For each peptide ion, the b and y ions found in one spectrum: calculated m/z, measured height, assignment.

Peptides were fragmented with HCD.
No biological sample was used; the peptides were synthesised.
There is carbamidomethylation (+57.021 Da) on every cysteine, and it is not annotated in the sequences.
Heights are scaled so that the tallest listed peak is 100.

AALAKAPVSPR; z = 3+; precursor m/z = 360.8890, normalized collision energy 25
136.589	1	y2(2+)
143.081	40	b2
175.119	7	y1
180.106	2	y3(2+)
256.166	7	b3
272.172	13	y2
278.166	22	y5(2+)
312.197	5	b7(2+)
313.685	3	y6(2+)
327.203	2	b4
359.204	46	y3
377.732	39	y7(2+)
413.251	42	y8(2+)
455.298	7	b5
458.272	11	y4
469.793	51	y9(2+)
505.311	30	y10(2+)
526.335	8	b6
555.325	100	y5
623.388	2	b7
626.362	54	y6
754.457	9	y7
825.494	4	y8

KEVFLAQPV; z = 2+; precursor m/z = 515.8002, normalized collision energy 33
118.086	3	y1
215.139	100	y2
258.145	2	b2
344.705	2	b6(2+)
357.213	4	b3
504.282	5	b4
617.366	13	b5
688.403	11	b6
816.461	14	b7

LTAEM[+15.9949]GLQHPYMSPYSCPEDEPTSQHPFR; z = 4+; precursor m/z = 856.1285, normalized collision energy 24
175.119	8	y1
215.139	59	b2
278.653	5	y4(2+)
286.176	5	b3
386.198	3	y6(2+)
415.219	23	b4
419.240	31	y3
480.557	5	y12(3+)
485.249	33	y8(2+)
549.770	13	y9(2+)
556.299	13	y4
562.254	3	b5
607.283	8	y10(2+)
649.616	15	y16(3+)
678.627	3	y17(3+)
684.358	5	y5
694.820	3	b12(2+)
720.331	74	y12(2+)
738.336	8	b13(2+)
771.390	5	y6
800.346	18	y13(2+)
809.012	10	y20(3+)
843.862	18	y14(2+)
854.699	8	y21(3+)
868.395	5	b15(2+)
872.437	5	y7
897.385	15	y22(3+)
911.911	5	b16(2+)
925.394	5	y15(2+)
954.087	15	y24(3+)
969.490	44	y8
973.921	28	y16(2+)
991.926	3	b17(2+)
1003.098	49	y25(3+)
1017.437	15	y17(2+)
1040.452	18	b18(2+)
1046.113	36	y26(3+)
1069.792	100	y27(3+)
1098.533	8	y9
1103.474	23	y28(3+)
1213.015	8	y20(2+)
1213.560	13	y10
1388.634	3	b12
1439.655	21	y12
1475.666	3	b13

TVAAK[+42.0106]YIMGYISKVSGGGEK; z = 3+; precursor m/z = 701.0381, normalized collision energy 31
147.113	28	y1
201.123	85	b2
272.160	37	b3
276.155	3	y2
333.177	3	y3
343.198	11	b4
390.198	3	y4
424.727	4	y9(2+)
481.269	5	y10(2+)
513.303	3	b5
534.252	26	y6
562.801	9	y11(2+)
591.312	23	y12(2+)
633.320	22	y7
656.832	50	y13(2+)
713.374	53	y14(2+)
761.415	15	y8
784.431	5	b14(2+)
794.906	93	y15(2+)
848.447	53	y9
879.958	49	y16(2+)
915.477	41	y17(2+)
950.995	100	y18(2+)
961.531	42	y10
1124.595	19	y11
1181.616	65	y12
1312.657	60	y13
1425.741	30	y14
1588.804	13	y15

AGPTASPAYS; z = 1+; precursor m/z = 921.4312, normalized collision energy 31
226.119	3	b3
269.113	25	y2
327.166	16	b4
340.150	5	y3
398.203	11	b5
437.203	100	y4
485.235	27	b6
524.235	28	y5
582.288	3	b7
653.325	8	b8
793.373	9	y8
816.389	13	b9

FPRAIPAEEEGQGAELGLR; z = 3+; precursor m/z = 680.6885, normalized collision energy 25
175.119	10	y1
288.203	4	y2
341.705	4	b6(2+)
345.224	26	y3
377.224	4	b7(2+)
422.238	6	y8(2+)
441.745	19	b8(2+)
450.749	3	y9(2+)
458.309	21	y4
506.267	36	b9(2+)
515.270	4	y10(2+)
570.788	25	b10(2+)
579.791	2	y11(2+)
585.351	50	b5
587.351	31	y5
599.299	11	b11(2+)
644.312	1	y12(2+)
658.388	26	y6
663.328	18	b12(2+)
691.839	13	b13(2+)
715.410	100	y7
727.357	8	b14(2+)
728.357	11	y14(2+)
753.441	19	b7
791.878	5	b15(2+)
843.468	16	y8
848.420	5	b16(2+)
876.931	3	b17(2+)
882.483	32	b8
900.490	54	y9
933.473	2	b18(2+)
1011.526	30	b9
1029.532	16	y10
1140.568	18	b10
1158.575	6	y11
1197.590	9	b11
1325.648	1	b12
1358.655	2	y13

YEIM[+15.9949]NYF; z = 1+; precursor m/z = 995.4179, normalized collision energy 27
293.113	84	b2
329.150	19	y2
406.197	67	b3
553.233	100	b4
590.228	43	y4
667.276	67	b5
703.312	27	y5
830.339	73	b6

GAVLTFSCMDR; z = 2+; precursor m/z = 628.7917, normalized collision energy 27
129.066	2	b2
175.119	7	y1
228.134	57	b3
290.146	3	y2
341.218	10	b4
408.162	3	y6(2+)
421.186	3	y3
442.266	8	b5
458.686	2	y7(2+)
515.228	6	y8(2+)
564.762	2	y9(2+)
581.217	11	y4
668.249	36	y5
815.317	60	y6
916.365	100	y7
1029.449	39	y8
1128.518	2	y9

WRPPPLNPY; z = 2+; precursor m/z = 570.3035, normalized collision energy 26
269.150	1	b4(2+)
279.134	100	y2
317.677	2	b5(2+)
343.188	20	b2
393.177	6	y3
431.240	6	b7(2+)
479.767	6	b8(2+)
700.366	2	y6
747.430	15	b6
797.419	21	y7
861.473	90	b7

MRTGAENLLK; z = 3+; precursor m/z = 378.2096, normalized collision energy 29
147.113	96	y1
223.613	3	b4(2+)
260.197	62	y2
288.149	18	b2
373.281	22	y3
389.197	4	b3
446.218	91	b4
487.324	35	y4
501.291	32	y9(2+)
517.255	100	b5
616.366	18	y5
646.298	24	b6
687.404	4	y6
760.341	25	b7